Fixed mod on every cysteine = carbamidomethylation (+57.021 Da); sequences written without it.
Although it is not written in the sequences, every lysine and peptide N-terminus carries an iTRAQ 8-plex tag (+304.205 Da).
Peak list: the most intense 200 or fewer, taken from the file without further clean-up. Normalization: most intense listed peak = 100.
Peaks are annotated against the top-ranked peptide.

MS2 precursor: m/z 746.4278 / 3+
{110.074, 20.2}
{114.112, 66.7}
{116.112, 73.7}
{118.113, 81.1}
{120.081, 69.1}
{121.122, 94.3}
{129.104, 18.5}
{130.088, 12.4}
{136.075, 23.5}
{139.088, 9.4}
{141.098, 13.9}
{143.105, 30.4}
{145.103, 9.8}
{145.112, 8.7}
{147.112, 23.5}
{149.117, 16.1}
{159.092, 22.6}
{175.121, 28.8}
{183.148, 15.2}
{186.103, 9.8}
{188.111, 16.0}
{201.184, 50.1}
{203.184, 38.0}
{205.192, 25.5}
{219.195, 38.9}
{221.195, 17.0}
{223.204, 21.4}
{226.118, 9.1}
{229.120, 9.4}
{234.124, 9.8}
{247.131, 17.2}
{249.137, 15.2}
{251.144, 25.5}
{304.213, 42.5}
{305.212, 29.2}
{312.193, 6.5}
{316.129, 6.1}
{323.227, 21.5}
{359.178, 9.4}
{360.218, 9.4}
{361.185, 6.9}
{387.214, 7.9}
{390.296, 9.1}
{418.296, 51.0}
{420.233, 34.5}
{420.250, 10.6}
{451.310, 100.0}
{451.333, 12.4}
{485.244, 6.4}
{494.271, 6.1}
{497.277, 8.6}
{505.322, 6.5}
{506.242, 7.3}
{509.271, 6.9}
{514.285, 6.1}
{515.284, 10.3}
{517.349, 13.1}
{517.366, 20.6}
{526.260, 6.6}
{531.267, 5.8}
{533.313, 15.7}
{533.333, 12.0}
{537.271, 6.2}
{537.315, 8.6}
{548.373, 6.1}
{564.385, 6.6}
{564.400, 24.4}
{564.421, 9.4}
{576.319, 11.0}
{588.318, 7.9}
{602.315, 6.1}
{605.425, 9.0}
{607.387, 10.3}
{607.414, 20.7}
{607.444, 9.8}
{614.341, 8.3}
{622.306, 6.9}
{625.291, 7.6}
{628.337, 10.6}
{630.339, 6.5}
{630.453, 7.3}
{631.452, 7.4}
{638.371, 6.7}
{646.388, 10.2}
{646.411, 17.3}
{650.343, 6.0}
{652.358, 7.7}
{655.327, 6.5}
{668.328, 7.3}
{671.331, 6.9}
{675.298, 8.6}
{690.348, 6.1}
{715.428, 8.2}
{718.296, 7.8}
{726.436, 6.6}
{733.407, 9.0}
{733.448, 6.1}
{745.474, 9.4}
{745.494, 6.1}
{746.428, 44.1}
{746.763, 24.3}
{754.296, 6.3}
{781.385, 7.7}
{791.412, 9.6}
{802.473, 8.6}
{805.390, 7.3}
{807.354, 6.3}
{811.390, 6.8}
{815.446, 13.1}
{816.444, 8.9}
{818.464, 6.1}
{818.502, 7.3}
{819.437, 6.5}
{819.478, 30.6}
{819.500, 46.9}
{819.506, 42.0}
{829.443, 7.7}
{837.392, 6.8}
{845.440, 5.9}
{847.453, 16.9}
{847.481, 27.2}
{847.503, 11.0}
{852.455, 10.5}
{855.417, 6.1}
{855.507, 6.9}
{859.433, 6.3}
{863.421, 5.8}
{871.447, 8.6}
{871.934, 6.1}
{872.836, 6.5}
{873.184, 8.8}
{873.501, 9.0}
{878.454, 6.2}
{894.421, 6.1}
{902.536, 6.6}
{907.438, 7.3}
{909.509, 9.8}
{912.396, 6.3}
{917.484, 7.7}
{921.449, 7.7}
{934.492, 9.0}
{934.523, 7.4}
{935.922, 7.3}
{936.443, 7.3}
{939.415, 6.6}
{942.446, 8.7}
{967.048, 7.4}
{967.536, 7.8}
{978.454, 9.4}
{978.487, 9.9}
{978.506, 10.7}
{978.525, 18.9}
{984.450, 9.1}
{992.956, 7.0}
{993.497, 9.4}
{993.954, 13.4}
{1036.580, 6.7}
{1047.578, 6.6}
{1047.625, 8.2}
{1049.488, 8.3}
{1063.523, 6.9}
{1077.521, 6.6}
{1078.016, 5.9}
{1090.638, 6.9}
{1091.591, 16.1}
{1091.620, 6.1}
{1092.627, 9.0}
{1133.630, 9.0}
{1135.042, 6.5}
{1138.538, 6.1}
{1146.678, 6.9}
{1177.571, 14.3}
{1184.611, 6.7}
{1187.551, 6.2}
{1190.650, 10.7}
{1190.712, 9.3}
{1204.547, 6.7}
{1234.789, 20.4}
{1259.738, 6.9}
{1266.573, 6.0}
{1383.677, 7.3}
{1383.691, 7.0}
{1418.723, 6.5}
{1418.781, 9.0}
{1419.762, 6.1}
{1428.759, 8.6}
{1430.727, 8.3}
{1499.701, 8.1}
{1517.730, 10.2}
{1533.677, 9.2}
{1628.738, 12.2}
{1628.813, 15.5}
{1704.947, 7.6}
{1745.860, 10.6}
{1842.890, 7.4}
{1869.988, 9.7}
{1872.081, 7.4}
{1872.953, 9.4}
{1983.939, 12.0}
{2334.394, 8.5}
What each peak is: 114.11 [reporter ion]; 116.11 [reporter ion]; 118.11 [reporter ion]; 121.12 [reporter ion]; 175.12 [y1]; 304.21 [y2^2]; 305.21 [tag ion]; 420.23 [b1]; 505.32 [a2]; 533.33 [b2]; 607.41 [y2]; 646.41 [b3]; 715.43 [b4-H2O]; 733.45 [b4]; 746.43 [precursor^3]; 746.76 [precursor^3 iso1]; 802.47 [y4-NH3]; 819.50 [y4]; 847.48 [b5]; 909.51 [y13^2]; 917.48 [y5-NH3]; 934.52 [y5]; 978.53 [b6]; 1047.63 [y6]; 1091.59 [b7]; 1146.68 [y7]; 1259.74 [y8]; 1418.78 [b10]; 1704.95 [y12]
Match: DLLSNMLVIDPDKR
Assignment confidence: confident
Not ruled out: none close
Theoretical neutral mass: 2236.2711 Da
Protein match: Stress-activated protein kinase JNK (MAPK9, A0ABI7YMM3)

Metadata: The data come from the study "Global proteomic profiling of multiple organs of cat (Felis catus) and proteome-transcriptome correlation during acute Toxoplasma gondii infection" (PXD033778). The sample analysed here came from Felis catus. Experimental condition: time: 7 days post-infection. Proteolysis was carried out with trypsin. Note that the instrument was TripleTOF 5600.